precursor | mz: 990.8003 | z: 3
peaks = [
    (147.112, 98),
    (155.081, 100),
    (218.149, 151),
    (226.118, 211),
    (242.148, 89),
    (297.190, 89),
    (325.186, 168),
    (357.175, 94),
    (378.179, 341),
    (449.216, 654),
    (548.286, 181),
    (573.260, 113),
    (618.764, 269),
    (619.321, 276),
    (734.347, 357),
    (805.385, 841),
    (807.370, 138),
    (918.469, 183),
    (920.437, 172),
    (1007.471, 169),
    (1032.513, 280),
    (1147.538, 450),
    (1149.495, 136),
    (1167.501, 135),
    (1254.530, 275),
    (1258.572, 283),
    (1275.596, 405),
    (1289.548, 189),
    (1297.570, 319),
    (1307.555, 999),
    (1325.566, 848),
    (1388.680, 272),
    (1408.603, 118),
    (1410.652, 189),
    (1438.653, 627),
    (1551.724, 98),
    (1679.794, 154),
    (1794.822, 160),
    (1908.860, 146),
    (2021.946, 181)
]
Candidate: none found
Measured neutral mass: 2969.379 Da

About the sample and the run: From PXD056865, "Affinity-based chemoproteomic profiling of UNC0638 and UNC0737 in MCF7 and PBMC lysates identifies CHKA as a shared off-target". This sample is of Homo sapiens origin. Protease used: trypsin. Which instrument? Q Exactive. Peaks come from MaxQuant's processed lists, in which most multiply charged fragments are given as 1+.